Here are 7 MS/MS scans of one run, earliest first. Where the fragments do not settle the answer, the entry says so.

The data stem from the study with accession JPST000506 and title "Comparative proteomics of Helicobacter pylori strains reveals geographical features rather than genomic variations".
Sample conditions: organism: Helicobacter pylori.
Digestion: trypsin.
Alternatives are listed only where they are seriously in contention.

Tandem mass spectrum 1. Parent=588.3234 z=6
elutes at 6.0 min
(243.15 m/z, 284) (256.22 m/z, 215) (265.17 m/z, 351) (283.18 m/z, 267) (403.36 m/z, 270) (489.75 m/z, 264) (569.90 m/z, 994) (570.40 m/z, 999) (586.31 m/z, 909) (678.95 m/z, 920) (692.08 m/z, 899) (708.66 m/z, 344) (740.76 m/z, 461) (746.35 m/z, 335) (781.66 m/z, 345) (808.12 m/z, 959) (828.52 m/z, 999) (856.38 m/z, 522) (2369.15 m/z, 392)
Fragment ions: no assignments
Peptide matches: not identified
Measured neutral mass: 3523.897 Da

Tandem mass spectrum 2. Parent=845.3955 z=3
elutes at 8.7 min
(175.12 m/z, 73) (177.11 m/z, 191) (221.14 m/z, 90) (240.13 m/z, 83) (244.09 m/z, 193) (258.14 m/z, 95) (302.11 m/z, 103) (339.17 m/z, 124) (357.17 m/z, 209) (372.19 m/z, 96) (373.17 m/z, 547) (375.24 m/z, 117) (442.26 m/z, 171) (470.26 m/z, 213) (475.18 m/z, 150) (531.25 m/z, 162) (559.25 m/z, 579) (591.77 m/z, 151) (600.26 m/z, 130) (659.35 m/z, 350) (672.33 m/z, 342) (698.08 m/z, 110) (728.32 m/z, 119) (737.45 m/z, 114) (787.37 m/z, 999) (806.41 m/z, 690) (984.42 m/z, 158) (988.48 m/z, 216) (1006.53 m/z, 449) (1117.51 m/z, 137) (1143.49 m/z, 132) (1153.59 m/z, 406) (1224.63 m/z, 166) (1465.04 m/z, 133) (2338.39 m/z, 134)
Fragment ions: no assignments
Peptide matches: unassigned
Measured neutral mass: 2533.165 Da

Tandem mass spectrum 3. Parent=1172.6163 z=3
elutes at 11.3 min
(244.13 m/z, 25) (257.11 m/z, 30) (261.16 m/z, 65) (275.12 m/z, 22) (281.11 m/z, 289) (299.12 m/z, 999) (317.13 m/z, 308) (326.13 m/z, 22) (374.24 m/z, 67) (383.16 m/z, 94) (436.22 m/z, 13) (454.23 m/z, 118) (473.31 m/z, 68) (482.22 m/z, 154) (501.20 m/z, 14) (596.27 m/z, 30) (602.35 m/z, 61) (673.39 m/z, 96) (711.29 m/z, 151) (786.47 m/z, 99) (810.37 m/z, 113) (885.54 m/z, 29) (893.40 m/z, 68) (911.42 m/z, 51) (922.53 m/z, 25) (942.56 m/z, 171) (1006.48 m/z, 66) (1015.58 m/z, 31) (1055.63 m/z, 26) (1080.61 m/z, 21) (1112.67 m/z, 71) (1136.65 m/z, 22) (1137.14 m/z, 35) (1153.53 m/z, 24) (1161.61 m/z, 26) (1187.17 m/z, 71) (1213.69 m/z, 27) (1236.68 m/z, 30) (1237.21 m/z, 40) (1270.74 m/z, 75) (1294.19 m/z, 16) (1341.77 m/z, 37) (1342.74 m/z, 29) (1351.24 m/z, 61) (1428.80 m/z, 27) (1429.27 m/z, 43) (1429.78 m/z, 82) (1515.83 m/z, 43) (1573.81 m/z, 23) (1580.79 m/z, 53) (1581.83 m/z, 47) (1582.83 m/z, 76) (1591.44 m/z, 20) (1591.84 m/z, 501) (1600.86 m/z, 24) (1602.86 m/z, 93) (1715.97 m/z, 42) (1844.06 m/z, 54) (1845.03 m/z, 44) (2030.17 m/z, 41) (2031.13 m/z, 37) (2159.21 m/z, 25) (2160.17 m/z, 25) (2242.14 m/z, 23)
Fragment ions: no assignments
Peptide matches: unassigned
Measured neutral mass: 3514.827 Da

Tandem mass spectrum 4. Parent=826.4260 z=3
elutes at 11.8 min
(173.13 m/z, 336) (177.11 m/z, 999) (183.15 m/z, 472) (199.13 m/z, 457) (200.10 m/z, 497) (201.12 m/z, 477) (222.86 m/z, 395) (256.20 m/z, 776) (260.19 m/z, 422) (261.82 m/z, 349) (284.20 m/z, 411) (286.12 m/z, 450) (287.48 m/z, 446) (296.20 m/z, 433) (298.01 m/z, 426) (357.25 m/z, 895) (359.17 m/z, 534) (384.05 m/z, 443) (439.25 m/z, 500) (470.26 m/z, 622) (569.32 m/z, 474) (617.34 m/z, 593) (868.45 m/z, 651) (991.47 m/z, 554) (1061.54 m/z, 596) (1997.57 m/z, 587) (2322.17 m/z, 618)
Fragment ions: no assignments
Peptide matches: no peptide assigned
Measured neutral mass: 2476.256 Da

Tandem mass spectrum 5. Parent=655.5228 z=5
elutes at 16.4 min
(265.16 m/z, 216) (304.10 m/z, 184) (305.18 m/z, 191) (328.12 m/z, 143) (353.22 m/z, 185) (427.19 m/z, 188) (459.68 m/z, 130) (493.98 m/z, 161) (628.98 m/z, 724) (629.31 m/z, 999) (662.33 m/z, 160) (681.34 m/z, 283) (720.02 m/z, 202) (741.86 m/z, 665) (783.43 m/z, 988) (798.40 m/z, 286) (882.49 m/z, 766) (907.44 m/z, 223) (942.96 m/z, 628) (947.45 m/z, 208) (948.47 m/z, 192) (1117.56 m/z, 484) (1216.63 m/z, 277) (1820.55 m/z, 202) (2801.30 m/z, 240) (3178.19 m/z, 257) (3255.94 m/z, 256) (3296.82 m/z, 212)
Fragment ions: no assignments
Peptide matches: no confident match
Measured neutral mass: 3272.578 Da

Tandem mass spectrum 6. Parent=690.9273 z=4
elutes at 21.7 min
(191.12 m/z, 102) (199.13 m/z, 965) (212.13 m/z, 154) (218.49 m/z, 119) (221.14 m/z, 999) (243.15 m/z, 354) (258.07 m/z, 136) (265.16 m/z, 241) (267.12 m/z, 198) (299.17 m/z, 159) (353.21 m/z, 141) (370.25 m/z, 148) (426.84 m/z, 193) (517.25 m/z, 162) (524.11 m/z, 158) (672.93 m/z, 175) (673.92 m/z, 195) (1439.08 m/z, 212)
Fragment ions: no assignments
Peptide matches: unassigned
Measured neutral mass: 2759.680 Da

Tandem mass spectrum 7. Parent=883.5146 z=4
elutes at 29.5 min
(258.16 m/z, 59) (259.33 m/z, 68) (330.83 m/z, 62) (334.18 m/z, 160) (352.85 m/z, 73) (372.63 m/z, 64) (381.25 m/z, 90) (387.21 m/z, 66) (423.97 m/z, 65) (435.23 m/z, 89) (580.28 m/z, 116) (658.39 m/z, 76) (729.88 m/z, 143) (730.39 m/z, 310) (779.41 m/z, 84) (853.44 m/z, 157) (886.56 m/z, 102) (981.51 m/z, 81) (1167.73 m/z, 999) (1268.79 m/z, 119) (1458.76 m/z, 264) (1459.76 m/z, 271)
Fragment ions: no assignments
Peptide matches: unidentified
Measured neutral mass: 3530.029 Da